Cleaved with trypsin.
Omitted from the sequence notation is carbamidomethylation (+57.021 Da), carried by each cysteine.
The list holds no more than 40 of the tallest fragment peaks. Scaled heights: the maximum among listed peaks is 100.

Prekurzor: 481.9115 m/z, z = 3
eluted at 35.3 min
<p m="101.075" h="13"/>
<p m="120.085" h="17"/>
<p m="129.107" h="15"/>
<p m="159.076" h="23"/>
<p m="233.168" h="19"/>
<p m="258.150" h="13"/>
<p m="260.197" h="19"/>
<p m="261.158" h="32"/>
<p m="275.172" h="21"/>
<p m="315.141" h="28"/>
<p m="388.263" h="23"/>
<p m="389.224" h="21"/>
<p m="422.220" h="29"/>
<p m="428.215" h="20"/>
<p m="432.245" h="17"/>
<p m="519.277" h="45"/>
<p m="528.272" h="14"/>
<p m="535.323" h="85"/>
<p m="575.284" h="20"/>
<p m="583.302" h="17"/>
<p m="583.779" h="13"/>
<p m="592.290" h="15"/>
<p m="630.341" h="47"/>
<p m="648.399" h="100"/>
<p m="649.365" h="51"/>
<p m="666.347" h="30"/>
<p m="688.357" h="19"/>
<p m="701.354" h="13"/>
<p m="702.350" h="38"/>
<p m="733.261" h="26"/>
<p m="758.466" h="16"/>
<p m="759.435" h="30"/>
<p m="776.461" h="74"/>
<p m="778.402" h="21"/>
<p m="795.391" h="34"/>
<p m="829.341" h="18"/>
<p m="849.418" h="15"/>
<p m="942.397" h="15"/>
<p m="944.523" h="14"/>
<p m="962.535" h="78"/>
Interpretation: HIGNLNEFSGDLK
Estimated confidence: 0.90
Lower-ranked matches: nothing close
Mods: none
Calculated mass: 1442.7154 Da
Precursor error: -1.9 ppm
Intensity explained: 15%
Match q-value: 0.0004
Precursor neutral mass: 1442.713 Da
Residues whose order the peaks leave open: H1-N4, L5-N6, G10-D11, L12-K13
Fragment annotation:
<p m="101.075" h="13"/> <?>
<p m="120.085" h="17"/> <?>
<p m="129.107" h="15"/> <?>
<p m="159.076" h="23"/> <?>
<p m="233.168" h="19"/> <?>
<p m="258.150" h="13"/> <?>
<p m="260.197" h="19"/> <y2>
<p m="261.158" h="32"/> <?>
<p m="275.172" h="21"/> <?>
<p m="315.141" h="28"/> <?>
<p m="388.263" h="23"/> <?>
<p m="389.224" h="21"/> <?>
<p m="422.220" h="29"/> <b4>
<p m="428.215" h="20"/> <?>
<p m="432.245" h="17"/> <y4>
<p m="519.277" h="45"/> <y5>
<p m="528.272" h="14"/> <?>
<p m="535.323" h="85"/> <?>
<p m="575.284" h="20"/> <?>
<p m="583.302" h="17"/> <?>
<p m="583.779" h="13"/> <?>
<p m="592.290" h="15"/> <?>
<p m="630.341" h="47"/> <?>
<p m="648.399" h="100"/> <?>
<p m="649.365" h="51"/> <?>
<p m="666.347" h="30"/> <y6>
<p m="688.357" h="19"/> <?>
<p m="701.354" h="13"/> <?>
<p m="702.350" h="38"/> <?>
<p m="733.261" h="26"/> <?>
<p m="758.466" h="16"/> <?>
<p m="759.435" h="30"/> <?>
<p m="776.461" h="74"/> <?>
<p m="778.402" h="21"/> <?>
<p m="795.391" h="34"/> <y7>
<p m="829.341" h="18"/> <?>
<p m="849.418" h="15"/> <?>
<p m="942.397" h="15"/> <?>
<p m="944.523" h="14"/> <?>
<p m="962.535" h="78"/> <?>